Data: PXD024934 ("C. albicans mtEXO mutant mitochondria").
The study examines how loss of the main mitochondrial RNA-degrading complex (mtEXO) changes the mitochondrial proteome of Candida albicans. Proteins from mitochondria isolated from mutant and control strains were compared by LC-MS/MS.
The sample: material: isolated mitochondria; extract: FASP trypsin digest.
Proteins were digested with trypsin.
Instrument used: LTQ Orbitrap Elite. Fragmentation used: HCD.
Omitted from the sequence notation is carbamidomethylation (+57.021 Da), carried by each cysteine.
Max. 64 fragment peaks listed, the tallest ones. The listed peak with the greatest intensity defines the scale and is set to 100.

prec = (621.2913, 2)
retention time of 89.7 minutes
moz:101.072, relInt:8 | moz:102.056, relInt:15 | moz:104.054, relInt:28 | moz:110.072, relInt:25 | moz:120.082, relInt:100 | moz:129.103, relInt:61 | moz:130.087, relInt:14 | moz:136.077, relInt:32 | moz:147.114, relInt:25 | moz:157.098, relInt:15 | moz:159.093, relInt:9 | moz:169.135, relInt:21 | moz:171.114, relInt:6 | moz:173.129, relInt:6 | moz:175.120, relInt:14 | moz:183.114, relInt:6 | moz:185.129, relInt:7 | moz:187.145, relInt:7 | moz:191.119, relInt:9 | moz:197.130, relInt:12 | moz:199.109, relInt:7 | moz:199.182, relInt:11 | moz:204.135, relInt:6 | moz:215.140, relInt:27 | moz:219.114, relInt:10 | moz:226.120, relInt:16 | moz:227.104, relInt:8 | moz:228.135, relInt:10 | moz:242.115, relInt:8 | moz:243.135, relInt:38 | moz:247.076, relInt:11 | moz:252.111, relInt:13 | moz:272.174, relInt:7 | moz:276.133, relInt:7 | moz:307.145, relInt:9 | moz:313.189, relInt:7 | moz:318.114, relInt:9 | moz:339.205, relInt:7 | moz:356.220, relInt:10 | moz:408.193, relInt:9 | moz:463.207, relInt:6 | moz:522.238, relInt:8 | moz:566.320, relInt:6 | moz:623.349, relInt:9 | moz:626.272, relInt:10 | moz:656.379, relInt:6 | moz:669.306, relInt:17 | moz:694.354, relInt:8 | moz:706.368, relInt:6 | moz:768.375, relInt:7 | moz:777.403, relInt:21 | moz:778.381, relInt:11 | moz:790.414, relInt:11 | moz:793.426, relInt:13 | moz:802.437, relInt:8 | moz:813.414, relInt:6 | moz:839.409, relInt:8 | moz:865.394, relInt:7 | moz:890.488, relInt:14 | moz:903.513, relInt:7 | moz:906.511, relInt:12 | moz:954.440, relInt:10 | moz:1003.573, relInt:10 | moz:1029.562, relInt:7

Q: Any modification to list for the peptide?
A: Modifications to report: none.

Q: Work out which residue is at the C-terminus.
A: That is lysine (K).

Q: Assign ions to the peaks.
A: y(1) = 147.114, y(2) = 307.145, y(3) = 408.193, y(4) = 522.238, y(5) = 669.306, y(6) = 768.375, y(7) = 839.409, y(8) = 954.440, b(2) = 157.098, y(1)-NH3 = 130.087, a(2) = 129.103, internal MDA = 318.114, imm M = 104.054, imm F = 120.082

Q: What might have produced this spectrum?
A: GVMDAVFNTCK - very strong

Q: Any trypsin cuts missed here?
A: None.